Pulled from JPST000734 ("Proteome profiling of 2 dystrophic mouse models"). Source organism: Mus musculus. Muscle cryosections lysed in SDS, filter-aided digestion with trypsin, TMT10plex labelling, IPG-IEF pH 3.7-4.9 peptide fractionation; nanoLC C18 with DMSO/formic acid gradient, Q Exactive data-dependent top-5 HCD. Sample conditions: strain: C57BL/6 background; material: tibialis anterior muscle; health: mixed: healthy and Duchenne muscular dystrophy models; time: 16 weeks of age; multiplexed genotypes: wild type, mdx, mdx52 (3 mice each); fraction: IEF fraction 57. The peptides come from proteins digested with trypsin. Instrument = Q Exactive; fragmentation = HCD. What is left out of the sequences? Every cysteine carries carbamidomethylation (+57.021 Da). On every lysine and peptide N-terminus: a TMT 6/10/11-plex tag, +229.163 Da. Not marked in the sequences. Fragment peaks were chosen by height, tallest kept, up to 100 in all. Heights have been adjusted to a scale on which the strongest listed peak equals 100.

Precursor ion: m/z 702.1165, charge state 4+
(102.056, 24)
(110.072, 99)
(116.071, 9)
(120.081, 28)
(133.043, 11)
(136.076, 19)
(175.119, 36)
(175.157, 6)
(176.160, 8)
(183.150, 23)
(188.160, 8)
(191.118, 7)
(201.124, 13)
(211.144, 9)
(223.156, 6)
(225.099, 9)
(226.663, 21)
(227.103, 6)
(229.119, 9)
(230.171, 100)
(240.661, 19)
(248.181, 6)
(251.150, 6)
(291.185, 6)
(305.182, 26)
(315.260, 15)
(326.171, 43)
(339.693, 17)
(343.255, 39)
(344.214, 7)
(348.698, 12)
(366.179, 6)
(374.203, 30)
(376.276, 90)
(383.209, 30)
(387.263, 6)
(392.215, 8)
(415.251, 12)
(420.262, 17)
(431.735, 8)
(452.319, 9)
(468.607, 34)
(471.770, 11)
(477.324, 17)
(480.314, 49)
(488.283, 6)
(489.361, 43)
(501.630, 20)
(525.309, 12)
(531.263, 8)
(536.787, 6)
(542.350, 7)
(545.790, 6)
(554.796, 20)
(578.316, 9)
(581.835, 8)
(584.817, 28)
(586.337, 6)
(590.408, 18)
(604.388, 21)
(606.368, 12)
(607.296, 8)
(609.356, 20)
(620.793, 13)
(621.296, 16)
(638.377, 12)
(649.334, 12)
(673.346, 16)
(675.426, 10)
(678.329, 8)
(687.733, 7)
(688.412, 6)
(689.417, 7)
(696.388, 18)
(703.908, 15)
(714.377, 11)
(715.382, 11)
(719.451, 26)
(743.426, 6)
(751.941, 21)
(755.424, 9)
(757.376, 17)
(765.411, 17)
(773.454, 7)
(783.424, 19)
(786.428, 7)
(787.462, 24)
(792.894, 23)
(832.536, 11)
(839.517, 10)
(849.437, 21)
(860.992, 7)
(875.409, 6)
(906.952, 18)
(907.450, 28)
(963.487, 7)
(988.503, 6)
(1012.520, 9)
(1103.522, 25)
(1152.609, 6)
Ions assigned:
* 175.119 = y1 +R
* 673.346 = y5
* 786.428 = y6 +L
* 471.770 = y7++ +R
* 584.817 = y9++ +PE
* 649.334 = y10++ +E
* 757.376 = y12++ +SE
* 792.894 = y13++ +A
* 849.437 = y14++ +L
* 906.952 = y15++ +D
* 963.487 = y16++ +L
* 343.255 = b1 +I
* 480.314 = b2 +H
* 240.661 = b2++
* 609.356 = b3 +E
* 305.182 = b3++
* 696.388 = b4 +S
* 348.698 = b4++
* 783.424 = b5 +S
* 392.215 = b5++
* 554.796 = b8++ +PLD
* 339.693 = b4-H2O++
* 765.411 = b5-H2O
* 383.209 = b5-H2O++
* 431.735 = b6-H2O++
* 545.790 = b8-H2O++
* 315.260 = a1
* 452.319 = a2
* 755.424 = a5
* 326.171 = internal PLD
* 102.056 = Imm-E
* 110.072 = Imm-H
* 133.043 = Imm-C(cam)
* 230.171 = intact tag
* 907.450 = y15++ M+1
Plausible peptides:
- IHESSPLDLASEEPERLPCLQR, probability 0.99
Chemical formula: C117[13C]4H198N33[15N]O40S
Calculated mass: 2804.4330 Da
Explained intensity: 49%
Bonds covered: 16 of 21
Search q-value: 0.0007
From protein: Ankyrin repeat and SOCS box protein 6 (Asb6, Q91ZU1)
Species: Mus musculus
Observed mass: 2804.437 Da
Stretches of unproven order: S11-E12, P14-E15, P18-Q21